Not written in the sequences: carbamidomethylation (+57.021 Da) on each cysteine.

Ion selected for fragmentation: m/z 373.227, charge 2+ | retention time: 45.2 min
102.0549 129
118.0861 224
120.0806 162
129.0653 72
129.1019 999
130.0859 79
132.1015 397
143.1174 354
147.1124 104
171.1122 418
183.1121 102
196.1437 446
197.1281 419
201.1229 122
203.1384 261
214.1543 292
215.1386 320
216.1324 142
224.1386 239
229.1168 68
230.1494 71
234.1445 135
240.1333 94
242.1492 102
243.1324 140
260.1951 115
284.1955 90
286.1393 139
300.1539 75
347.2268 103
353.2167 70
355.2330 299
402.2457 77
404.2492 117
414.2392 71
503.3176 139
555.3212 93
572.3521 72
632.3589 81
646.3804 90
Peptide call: VADILSK
Certainty: confident
Elemental formula: C33H60N8O11
Theoretical neutral mass: 744.4382 Da
Cleavages seen: 6 of 6
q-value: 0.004
Protein match: Small ribosomal subunit protein uS5 (rpsE, P21467)
Precursor neutral mass: 744.439 Da
Cleavage: one end was not made by the enzyme
Residues the ladder does not order: none
Fragment annotation: y1-H2O = 129.10, y1-NH3 = 130.09, a2 = 143.12, y1 = 147.11, b2 = 171.11, y2-H2O = 216.13, y2 = 234.14, b3 = 286.14, int ADI = 300.15, y3 = 347.23, y6 = 646.38

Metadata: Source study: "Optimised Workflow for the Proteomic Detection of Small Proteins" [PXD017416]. Sample from Bacillus subtilis subsp. subtilis str. 168. Recorded for this sample: strain: 168 trp+; material: cells (intracellular proteins); extract: Lys-C digest; method: Q Exactive, HCD. Ions fragmented via HCD.